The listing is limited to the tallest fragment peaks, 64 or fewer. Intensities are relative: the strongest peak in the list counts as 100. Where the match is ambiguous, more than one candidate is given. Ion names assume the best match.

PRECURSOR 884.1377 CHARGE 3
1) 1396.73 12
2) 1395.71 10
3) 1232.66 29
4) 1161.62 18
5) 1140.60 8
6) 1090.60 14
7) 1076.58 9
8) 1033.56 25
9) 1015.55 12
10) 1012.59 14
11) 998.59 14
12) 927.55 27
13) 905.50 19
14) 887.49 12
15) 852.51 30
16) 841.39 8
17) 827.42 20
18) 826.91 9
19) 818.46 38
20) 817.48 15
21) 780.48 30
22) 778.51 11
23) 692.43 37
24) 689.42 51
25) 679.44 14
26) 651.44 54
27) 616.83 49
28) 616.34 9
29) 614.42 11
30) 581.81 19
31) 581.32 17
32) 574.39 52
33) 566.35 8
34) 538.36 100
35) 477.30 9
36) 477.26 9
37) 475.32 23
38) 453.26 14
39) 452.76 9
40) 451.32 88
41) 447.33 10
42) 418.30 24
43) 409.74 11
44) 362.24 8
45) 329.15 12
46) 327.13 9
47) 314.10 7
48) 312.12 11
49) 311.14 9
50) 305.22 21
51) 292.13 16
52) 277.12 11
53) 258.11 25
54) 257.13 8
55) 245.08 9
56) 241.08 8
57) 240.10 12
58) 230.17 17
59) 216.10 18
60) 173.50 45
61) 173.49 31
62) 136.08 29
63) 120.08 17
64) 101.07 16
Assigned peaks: 451.32 y1 +K[TMTpro] | 538.36 y2 +S | 651.44 y3 +I | 780.48 y4 +E | 927.55 y5 +F | 998.59 y6 +A | 362.24 b1 +[TMTpro]-G | 475.32 b2 +I | 574.39 b3 +V | 689.42 b4 +D | 818.46 b5 +Q[Deamidated] | 905.50 b6 +S | 1033.56 b7 +Q | 1161.62 b8 +Q | 1232.66 b9 +A | 1395.71 b10 +Y | 887.49 b6-H2O | 1015.55 b7-H2O | 447.33 a2 | 216.10 int. SQ | 240.10 int. QE-H2O | 245.08 int. DQ[Deamidated] | 257.13 int. QQ | 258.11 int. QE | 277.12 int. FE | 292.13 int. YQ | 311.14 int. QEA-H2O | 329.15 int. QEA | 101.07 Q immonium | 120.08 F immonium | 136.08 Y immonium | 305.22 tag ion
Interpretation: [TMTpro]-GIVDQ[Deamidated]SQQAYQEAFEISK[TMTpro] (prob. 0.99)
Modified residues: a TMTpro tag on the N-terminus, deamidation on Q5 and a TMTpro tag on K18
Chemical formula: C105[13C]14H186N24[15N]4O39
Calculated mass: 2649.3783 Da
Precursor mass error: +4.9 ppm
Bond coverage: 16 of 17
Protein: 14-3-3 protein zeta/delta (Ywhaz, P63101)
Protein positions: 140-157
Taxon: Mus musculus
Precursor neutral mass: 2649.391 Da
Order not fixed by the main ion series: Q11-E12

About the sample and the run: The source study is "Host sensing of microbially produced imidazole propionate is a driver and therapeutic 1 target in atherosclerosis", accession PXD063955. This one is from Mus musculus. Digestion: trypsin. Precursors were fragmented using HCD; instrument: Orbitrap Fusion.